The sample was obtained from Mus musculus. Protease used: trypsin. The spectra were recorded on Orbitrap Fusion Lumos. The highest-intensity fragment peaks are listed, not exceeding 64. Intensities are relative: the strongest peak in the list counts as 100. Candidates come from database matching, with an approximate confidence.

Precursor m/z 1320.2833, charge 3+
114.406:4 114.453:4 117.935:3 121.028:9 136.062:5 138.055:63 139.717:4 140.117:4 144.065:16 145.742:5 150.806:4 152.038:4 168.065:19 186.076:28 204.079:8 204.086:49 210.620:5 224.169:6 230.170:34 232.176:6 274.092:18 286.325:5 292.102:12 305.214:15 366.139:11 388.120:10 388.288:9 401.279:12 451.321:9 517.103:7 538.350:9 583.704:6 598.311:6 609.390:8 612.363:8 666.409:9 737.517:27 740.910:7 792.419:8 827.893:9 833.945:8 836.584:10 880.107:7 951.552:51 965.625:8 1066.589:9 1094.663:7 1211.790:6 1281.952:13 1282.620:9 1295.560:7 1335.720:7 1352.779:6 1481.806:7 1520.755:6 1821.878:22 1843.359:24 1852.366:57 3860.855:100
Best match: [+304.2071]-K[+304.2071]VEEEQEADEEDVS[+79.9663]EEEAEDREGASK[+304.2071] - high
Modified residues: a TMTpro tag on the N-terminus, a TMTpro tag on K1, phosphorylation on S14 and a TMTpro tag on K26
Error: -0.7 ppm
Backbone bonds with an ion: 14 of 25
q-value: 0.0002
From protein: Thioredoxin-related transmembrane protein 1 (Tmx1, Q8VBT0)
Organism: Mus musculus
Precursor neutral mass: 3957.828 Da
Peak labels: 305.21 [intact tag], 451.32 [y1+], 538.35 [y2+], 598.31 [y8++], 609.39 [y3+], 612.36 [b5++], 666.41 [y4+], 737.52 [b1+], 740.91 [b7++], 833.95 [b9++], 836.58 [b2+], 951.55 [y6+], 965.63 [b3+], 1066.59 [y7+], 1094.66 [b4+], 1821.88 [y14-H3PO4+]